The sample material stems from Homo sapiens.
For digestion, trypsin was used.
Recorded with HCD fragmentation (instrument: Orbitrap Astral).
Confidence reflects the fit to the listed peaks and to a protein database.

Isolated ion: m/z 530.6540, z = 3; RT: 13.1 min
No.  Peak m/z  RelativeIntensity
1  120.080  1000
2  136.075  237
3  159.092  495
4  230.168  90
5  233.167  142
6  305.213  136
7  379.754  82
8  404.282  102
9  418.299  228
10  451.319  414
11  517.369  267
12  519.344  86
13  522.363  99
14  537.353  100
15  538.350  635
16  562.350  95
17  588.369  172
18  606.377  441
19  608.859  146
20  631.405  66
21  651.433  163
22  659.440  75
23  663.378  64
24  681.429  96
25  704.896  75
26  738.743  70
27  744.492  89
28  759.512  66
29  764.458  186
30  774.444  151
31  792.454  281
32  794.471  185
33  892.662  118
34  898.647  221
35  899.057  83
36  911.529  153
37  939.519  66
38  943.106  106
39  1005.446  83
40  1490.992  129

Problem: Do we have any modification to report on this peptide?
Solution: Yes. Reportable: a TMTpro tag on the N-terminus and a TMTpro tag on K8.

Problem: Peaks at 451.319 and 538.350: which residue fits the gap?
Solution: Here the gap is 87.031, a match for serine (S) with its residue mass of 87.032.

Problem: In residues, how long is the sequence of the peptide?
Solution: Its length is 8 residues.

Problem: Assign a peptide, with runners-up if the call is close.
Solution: (tmtpro)-ITSWFLSK(tmtpro)
Conf.: 0.99

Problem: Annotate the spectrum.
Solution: imm F (120.080); imm W (159.092); tag ion (305.213); b1 (418.299); y1 (451.319); b2 (519.344); y2 (538.350); b3-H2O (588.369); b3 (606.377); y3 (651.433); a4 (764.458); b4-H2O (774.444); b4 (792.454); a5 (911.529); b5 (939.519)

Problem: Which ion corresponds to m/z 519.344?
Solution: m/z 519.344 = b2; the first 2 residues (IT), charge 1+.